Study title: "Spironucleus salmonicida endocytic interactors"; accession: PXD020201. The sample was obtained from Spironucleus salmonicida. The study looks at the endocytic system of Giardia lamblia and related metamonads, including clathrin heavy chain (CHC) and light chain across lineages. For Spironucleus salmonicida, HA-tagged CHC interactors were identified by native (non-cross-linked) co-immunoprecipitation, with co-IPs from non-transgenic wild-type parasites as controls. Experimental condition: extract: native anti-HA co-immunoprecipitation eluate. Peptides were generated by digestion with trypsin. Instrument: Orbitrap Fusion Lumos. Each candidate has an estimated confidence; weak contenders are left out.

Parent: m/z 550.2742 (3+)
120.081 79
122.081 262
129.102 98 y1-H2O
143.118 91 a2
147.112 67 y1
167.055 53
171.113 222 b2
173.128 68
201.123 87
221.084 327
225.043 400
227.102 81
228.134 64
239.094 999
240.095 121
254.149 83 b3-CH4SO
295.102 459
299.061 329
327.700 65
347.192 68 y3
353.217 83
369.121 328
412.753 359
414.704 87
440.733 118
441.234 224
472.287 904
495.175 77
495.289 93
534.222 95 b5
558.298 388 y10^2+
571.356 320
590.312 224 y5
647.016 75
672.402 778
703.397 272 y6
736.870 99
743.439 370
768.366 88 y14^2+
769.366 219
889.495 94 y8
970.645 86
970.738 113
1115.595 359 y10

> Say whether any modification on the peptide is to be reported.
Yes. The peptide carries the following: oxidation on M3.

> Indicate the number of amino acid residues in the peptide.
It has 15 residues.

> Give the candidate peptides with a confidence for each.
IGM(ox)TDPESVIDKAEK, probability 99%

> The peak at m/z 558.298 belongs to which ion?
Ion y10^2+ is the peak at m/z 558.298: the last 10 residues (PESVIDKAEK), charge 2+.

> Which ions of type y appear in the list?
y1, y3, y5, y6, y8, y10 and y14.

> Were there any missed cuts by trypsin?
The peptide has 1, after K12.

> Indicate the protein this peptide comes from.
Threonylcarbamoyladenosine tRNA methylthiotransferase (SS50377_12641, V6M254), residues 252 to 266.